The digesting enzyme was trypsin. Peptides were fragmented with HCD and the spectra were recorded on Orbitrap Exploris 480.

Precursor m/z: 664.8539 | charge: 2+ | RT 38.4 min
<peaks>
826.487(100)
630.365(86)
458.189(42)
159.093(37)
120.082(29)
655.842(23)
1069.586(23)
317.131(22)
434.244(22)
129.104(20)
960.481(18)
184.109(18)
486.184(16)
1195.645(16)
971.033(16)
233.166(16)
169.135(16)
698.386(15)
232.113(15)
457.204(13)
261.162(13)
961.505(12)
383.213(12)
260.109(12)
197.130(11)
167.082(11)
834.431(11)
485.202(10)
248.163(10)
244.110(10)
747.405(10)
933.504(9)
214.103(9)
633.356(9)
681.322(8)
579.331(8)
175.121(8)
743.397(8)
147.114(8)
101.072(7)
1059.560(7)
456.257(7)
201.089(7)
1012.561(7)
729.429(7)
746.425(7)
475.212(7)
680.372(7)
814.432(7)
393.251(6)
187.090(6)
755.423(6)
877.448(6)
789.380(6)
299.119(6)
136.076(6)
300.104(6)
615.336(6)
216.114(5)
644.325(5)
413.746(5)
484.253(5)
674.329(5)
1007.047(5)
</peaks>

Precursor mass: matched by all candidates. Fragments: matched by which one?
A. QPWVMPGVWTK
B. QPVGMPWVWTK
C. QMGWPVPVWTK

C; QMGWPVPVWTK. Matched b and y ions stand at 3 for A, 3 for B and 11 for C.

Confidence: highly likely, 90%
Fragment matches: a1 101.072, y1-H2O 129.104, y1 147.114, imm(W) 159.093, internal-PV-CO 169.135, internal-PV 197.130, internal-GW-CO 216.114, a2 232.113, internal-GW 244.110, y2 248.163, b2 260.109, b3-H2O 299.119, b3-NH3 300.104, b3 317.131, internal-WPV 383.213, internal-PVPV 393.251, y7^2 413.746, y3 434.244, b4-H2O 485.202, b4-NH3 486.184, internal-PVPVW 579.331, y5 630.365, prec-H2O^2 655.842, b6-H2O 681.322, y6 729.429, y7 826.487, b8-H2O 877.448, y8 1012.561, y9 1069.586
Another precursor seems to contribute: RGELIEFDVVSNPEFLK, charge 3, m/z 664.69; its peaks: b4 456.257, b6 698.386, y6 747.405, y8 933.504, b8 960.481, b9 1059.560